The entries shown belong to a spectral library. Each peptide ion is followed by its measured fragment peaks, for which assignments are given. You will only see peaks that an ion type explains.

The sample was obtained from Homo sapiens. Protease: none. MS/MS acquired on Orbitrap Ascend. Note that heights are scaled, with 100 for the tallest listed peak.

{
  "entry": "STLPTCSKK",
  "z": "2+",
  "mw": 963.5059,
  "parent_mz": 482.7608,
  "data": [[129.102, 52.8, "y1-H2O"], [147.113, 12.7, "y1"], [161.092, 8.9, "a2"], [189.087, 8.8, "b2"], [284.161, 18.6, "b3-H2O"], [332.179, 12.2, "y6++"], [465.251, 9.4, "y4"], [517.245, 10.3, "int PTCSK"], [566.298, 4.4, "y5"], [645.342, 8.4, "y6-H2O"], [663.351, 100.0, "y6"], [776.442, 34.6, "y7"]]
}
Estimated confidence: very high, 99%

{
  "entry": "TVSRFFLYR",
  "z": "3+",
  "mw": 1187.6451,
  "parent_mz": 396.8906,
  "data": [[120.081, 20.5, "Imm-F"], [158.093, 2.2, "y1-NH3"], [173.129, 29.3, "a2"], [175.120, 5.6, "y1"], [244.142, 1.9, "int SR"], [291.159, 1.5, "y4-NH3++"], [321.157, 2.5, "y2-NH3"], [338.182, 2.9, "y2"], [451.268, 4.5, "y3"], [535.300, 2.1, "y8-H2O++"], [598.339, 4.7, "y4"], [745.402, 8.6, "y5"], [884.479, 2.9, "y6-NH3"], [988.537, 100.0, "y7"], [1087.606, 27.6, "y8"]]
}
Estimated confidence: very high, 99%

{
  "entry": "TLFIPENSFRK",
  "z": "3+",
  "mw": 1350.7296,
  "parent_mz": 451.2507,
  "data": [[120.081, 7.3, "Imm-F"], [129.102, 4.3, "y1-H2O"], [187.144, 36.2, "a2"], [199.108, 2.7, "int PE-CO"], [215.139, 4.6, "b2"], [227.103, 2.6, "int PE"], [233.165, 14.9, "int LF-CO"], [261.160, 2.1, "int LF"], [537.314, 1.6, "y4"], [651.358, 9.9, "y5"], [780.401, 6.7, "y6"], [860.435, 3.5, "y7-NH3"], [877.454, 100.0, "y7"], [990.536, 4.3, "y8"], [1137.610, 1.3, "y9"]]
}
Estimated confidence: very high, 99%

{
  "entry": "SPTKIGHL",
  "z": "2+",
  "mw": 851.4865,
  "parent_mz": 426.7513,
  "data": [[110.071, 17.8, "Imm-H"], [157.097, 36.3, "a2"], [171.113, 6.8, "int IG"], [185.092, 18.5, "b2"], [195.088, 9.5, "int GH"], [199.108, 5.6, "b4-NH3++"], [269.161, 22.7, "y2"], [308.172, 10.0, "y3-H2O"], [334.708, 6.0, "y6++"], [352.198, 4.4, "b7-H2O++"], [436.266, 8.3, "int KIGH"], [439.267, 19.4, "y4"], [509.314, 6.9, "b5-H2O"], [566.331, 6.4, "b6-H2O"], [567.363, 25.8, "y5"], [634.366, 20.6, "int PTKIGH"], [650.399, 24.1, "y6-H2O"], [668.410, 81.2, "y6"], [693.401, 11.9, "a7"], [721.401, 29.5, "b7"], [747.449, 8.6, "y7-H2O"], [765.464, 100.0, "y7"], [852.495, 78.9, "precursor"]]
}
Estimated confidence: very high, 99%

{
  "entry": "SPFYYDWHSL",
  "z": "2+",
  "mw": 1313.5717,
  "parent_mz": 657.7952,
  "data": [[110.072, 15.5, "Imm-H"], [120.081, 100.0, "Imm-F"], [136.076, 58.4, "Imm-Y"], [157.098, 53.2, "a2"], [185.093, 31.9, "b2"], [314.149, 13.2, "b3-H2O"], [332.161, 37.4, "b3"], [356.193, 26.0, "y3"], [467.231, 15.1, "a4"], [495.227, 17.1, "b4"], [542.271, 25.9, "y4"], [614.276, 17.1, "y9++"], [820.363, 59.9, "y6"], [983.429, 66.1, "y7"], [1130.495, 40.1, "y8"]]
}
Estimated confidence: very high, 99%